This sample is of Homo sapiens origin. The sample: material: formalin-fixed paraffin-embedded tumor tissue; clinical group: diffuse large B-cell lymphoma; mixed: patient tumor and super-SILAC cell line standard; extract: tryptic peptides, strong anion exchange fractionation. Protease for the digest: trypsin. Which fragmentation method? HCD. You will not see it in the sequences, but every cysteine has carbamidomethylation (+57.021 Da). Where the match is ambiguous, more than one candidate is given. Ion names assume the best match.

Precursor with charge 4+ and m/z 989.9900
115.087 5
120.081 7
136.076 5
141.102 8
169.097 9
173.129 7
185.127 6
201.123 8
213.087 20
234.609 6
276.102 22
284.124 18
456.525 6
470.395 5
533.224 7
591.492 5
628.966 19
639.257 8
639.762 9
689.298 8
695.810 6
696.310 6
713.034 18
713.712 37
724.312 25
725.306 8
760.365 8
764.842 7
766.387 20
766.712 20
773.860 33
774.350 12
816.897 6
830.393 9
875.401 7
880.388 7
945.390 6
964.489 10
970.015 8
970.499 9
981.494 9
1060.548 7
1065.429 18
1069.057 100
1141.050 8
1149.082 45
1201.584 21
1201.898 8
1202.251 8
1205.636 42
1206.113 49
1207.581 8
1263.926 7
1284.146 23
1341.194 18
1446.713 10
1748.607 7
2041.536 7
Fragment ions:
- y16 2+, 970.015
- y18 2+, 1069.057
- y18 3+, 713.034
- y19 2+, 1149.082
- y19 3+, 766.387
- y20 2+, 1205.636
- y25 3+, 964.489
- b2, 169.097
- b3, 284.124
- b11, 1065.429
- b11 2+, 533.224
- b13 2+, 639.257
- b14 2+, 695.810
- b15 2+, 724.312
- b16 2+, 773.860
- b17 2+, 830.393
- y18-NH3 2+, 1060.548
- b16-H2O 2+, 764.842
- a2, 141.102
- internal AL, 185.127
- internal PD, 213.087
- b13 2+ isotope, 639.762
- b14 2+ isotope, 696.310
Best hit: APDAGGCLHADPDLGVLCPTGCQLQEALLQQERPIR via the M+1 peak (confidence 0.90)
PTMs: only the fixed ones
Formula: C166H271N51O55S3
Monoisotopic mass: 3954.9139 Da
Cleavages seen: 10 of 35
From protein: Fibrinogen beta chain (FGB, P02675)
Organism: Homo sapiens
Precursor neutral mass: 3955.931 Da (M+1 peak)
Order not fixed by the main ion series: A1-P2, A4-D11, P12-D13, P19-T20, G21-R36